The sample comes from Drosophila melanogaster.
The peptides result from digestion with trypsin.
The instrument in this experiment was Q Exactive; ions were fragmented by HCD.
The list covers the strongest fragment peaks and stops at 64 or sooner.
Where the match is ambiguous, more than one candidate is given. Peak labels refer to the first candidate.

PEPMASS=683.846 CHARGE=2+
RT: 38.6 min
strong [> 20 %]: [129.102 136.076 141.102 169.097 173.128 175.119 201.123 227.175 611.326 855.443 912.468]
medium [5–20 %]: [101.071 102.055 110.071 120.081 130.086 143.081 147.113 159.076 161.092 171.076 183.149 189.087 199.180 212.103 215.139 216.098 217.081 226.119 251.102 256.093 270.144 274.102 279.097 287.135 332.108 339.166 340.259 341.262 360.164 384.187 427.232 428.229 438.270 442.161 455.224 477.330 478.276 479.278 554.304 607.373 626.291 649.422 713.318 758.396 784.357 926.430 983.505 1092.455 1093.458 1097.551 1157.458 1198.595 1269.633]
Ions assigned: 175.119 -> y(1), 554.304 -> y(5), 611.326 -> y(6), 758.396 -> y(7), 855.443 -> y(8), 428.229 -> y(8)++, 912.468 -> y(9), 983.505 -> y(10), 1097.551 -> y(11), 1198.595 -> y(12), 1269.633 -> y(13), 169.097 -> b(2), 270.144 -> b(3), 384.187 -> b(4), 455.224 -> b(5), 141.102 -> a(2), 427.232 -> a(5), 226.119 -> internal-AGP, 287.135 -> internal-ATN, 120.081 -> Imm-F
Leading candidate: PATNAGPFGPPNAR (prob. 0.99)
Formula: C60H91N19O18 | Theoretical neutral mass: 1365.6789 Da | Bonds covered: 10 of 13 | Order not fixed by the main ion series: P10-A13